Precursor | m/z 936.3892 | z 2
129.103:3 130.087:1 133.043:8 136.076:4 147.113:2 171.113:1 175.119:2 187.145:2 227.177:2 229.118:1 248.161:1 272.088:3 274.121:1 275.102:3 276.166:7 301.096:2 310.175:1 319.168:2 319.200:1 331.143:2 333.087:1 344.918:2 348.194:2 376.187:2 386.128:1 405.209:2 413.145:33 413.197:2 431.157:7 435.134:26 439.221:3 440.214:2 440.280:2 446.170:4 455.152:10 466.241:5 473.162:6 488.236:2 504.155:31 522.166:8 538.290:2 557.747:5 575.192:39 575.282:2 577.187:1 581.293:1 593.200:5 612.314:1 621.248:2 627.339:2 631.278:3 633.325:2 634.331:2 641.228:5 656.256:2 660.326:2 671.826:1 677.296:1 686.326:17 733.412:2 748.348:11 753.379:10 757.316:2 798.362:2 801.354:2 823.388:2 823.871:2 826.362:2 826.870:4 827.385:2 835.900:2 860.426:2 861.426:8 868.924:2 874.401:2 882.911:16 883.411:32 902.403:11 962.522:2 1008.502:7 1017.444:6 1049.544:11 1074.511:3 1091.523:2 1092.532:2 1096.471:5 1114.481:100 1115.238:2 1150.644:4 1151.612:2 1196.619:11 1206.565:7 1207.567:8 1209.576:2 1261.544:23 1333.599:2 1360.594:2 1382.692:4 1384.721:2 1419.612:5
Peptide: QYC[Carbamidomethyl]SAFPDTDGYFGSR at M+1 - 90%
Share of listed intensity explained: 38%; Protein match: mRNA (2'-O-methyladenosine-N(6)-)-methyltransferase (PCIF1, Q9H4Z3); Protein positions: 522-537; Organism: Homo sapiens; Observed mass: 1870.764 Da (M+1 peak)
Fragment annotation: y10+ at 1114.48 | b3-NH3+ at 435.13 | y11+ at 1261.54 | y6+ at 686.33 | y8+ at 902.40 | immonium C(cam) at 133.04 | b4-NH3+ at 522.17 | y10++ at 557.75 | y4+ at 466.24 | b5-NH3+ at 593.20 | y10-H2O+ at 1096.47 | y13+ at 1419.61 | immonium Y at 136.08 | y11++ at 631.28 | b2-NH3+ at 275.10 | y7+ at 801.35 | y1+ at 175.12 | b2-H2O+ at 274.12

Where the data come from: Species of origin: Homo sapiens. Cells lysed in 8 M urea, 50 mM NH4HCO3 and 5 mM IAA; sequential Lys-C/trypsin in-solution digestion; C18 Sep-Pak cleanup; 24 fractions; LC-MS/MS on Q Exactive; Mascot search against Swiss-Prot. The sample: run type: fraction series; strain: MHCC97H; material: cells; health: hepatocellular carcinoma; method: Q Exactive, data-dependent LC-MS/MS; fraction: fraction 5. The experiment used HCD for fragmentation.